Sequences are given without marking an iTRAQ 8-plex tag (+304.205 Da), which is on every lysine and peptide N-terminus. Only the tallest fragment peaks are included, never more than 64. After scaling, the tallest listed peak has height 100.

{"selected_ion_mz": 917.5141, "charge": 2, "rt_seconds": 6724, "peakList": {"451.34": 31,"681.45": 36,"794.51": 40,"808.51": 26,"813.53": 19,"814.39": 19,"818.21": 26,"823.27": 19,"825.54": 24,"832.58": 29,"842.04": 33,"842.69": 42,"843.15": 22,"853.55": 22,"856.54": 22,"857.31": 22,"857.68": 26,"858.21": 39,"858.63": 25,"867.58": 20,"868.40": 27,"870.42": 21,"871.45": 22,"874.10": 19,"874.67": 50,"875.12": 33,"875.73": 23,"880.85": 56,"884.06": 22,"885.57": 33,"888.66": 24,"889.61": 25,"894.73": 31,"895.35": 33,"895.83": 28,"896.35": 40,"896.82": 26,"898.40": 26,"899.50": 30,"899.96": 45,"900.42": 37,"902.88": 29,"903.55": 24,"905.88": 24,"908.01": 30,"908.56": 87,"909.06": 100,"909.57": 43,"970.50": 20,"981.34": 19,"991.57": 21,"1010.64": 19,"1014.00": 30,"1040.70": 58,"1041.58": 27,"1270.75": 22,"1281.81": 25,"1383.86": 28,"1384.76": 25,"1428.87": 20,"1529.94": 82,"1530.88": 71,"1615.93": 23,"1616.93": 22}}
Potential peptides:
1) TFQINTFNLK (prob. 99%)
Monoisotopic mass: 1833.0610 Da
Mass error: -25.8 ppm
Protein's organism: Rattus norvegicus
Residues the ladder does not order: N5-T6, F7-N8
What each peak is:
y1: 451.34
b3: 681.45
b4: 794.51
y4-NH3: 808.51
y4: 825.54
b6-H2O: 991.57
y6: 1040.70
y6 iso1: 1041.58
b8: 1270.75
y8: 1281.81
b9: 1383.86
b9 iso1: 1384.76
y9: 1428.87

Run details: The sample was prepared from Rattus norvegicus. Conditions of this sample: strain: Sprague Dawley; material: primary neonatal cardiomyocytes; treatment: anti-Flag immunoprecipitation; medium: DMEM/F12 with 10% fetal bovine serum; mixed conditions: 3 Flag-MEF2A transfected and 3 non-transfected control IPs. The proteins underwent trypsin digestion. Acquisition: CID on Orbitrap Fusion. The fragment scans are low resolution (about ±0.5 m/z).